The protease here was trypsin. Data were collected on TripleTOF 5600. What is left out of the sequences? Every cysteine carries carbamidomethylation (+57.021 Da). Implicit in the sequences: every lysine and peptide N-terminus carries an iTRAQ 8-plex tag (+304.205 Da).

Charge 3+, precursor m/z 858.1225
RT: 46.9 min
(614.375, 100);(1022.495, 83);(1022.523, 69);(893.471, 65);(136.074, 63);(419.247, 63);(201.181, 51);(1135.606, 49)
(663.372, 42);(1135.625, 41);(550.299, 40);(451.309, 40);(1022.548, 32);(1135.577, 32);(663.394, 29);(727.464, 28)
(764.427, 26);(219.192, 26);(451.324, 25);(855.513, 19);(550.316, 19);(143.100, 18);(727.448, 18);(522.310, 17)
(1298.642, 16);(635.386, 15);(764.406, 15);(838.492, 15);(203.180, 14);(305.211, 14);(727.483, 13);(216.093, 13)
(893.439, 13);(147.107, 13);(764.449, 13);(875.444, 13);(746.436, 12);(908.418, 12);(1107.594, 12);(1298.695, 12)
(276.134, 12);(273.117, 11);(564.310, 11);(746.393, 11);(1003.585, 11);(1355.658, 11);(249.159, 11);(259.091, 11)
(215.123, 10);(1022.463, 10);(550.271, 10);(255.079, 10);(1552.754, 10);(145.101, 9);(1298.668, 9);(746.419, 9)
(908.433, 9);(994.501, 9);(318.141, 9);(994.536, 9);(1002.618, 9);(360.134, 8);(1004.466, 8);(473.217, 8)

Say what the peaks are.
[(614.375, "y2"), (1022.523, "b6"), (893.471, "b5"), (136.074, "Y immonium"), (419.247, "b1"), (1135.606, "b7"), (663.372, "b3"), (550.299, "b2"), (727.464, "y3"), (764.427, "b4"), (451.324, "y1"), (855.513, "y4"), (522.310, "a2"), (635.386, "a3"), (838.492, "y4-NH3"), (305.211, "whole tag"), (875.444, "b5-H2O"), (1107.594, "a7"), (276.134, "int(FQ)"), (273.117, "int(GNT)"), (1355.658, "b9"), (259.091, "int(EE)"), (1552.754, "b11-H2O"), (1298.668, "b8"), (746.419, "b4-H2O")]

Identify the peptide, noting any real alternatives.
NMLTEELYGNTFQLYK, confident, 99%

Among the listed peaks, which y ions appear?
y1, y2, y3 and y4.

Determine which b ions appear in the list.
b1, b2, b3, b4, b5, b6, b7, b8 and b9.

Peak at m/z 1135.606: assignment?
mz=1135.606; ion=b7; description=the first 7 residues (NMLTEEL), charge 1+

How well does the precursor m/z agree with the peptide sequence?
Error -1.9 ppm vs. calculated m/z 858.1241.